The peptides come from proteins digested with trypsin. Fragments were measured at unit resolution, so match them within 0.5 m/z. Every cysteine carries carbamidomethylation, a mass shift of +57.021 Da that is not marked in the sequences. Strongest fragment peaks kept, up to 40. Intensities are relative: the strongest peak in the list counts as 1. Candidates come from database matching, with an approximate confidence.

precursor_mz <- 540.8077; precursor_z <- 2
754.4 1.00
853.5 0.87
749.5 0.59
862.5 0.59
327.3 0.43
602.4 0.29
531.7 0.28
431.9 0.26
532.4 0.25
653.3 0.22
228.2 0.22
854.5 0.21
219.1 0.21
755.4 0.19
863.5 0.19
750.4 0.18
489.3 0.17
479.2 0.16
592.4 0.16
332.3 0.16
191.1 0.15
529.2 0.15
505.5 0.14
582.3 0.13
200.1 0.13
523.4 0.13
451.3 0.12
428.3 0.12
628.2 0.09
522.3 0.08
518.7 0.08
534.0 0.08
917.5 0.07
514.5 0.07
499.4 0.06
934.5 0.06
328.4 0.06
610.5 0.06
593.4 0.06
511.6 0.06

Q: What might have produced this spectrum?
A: AFLFLNEVK
Confidence: 0.99

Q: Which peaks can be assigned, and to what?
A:
| m/z | ion |
|---|---|
| 191.1 | a2 |
| 219.1 | b2 |
| 228.2 | y2-H2O |
| 332.3 | b3 |
| 431.9 | y7^2 |
| 451.3 | a4 |
| 479.2 | b4 |
| 489.3 | y4 |
| 505.5 | y8^2 |
| 531.7 | parent-H2O^2 |
| 592.4 | b5 |
| 593.4 | b5 13C |
| 602.4 | y5 |
| 749.5 | y6 |
| 750.4 | y6 13C |
| 862.5 | y7 |
| 863.5 | y7 13C |
| 917.5 | b8-NH3 |
| 934.5 | b8 |

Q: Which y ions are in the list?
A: y4, y5, y6, y7 and y8.

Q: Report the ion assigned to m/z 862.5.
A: That's y7 at m/z 862.5, in other words the last 7 residues (LFLNEVK), charge 1+.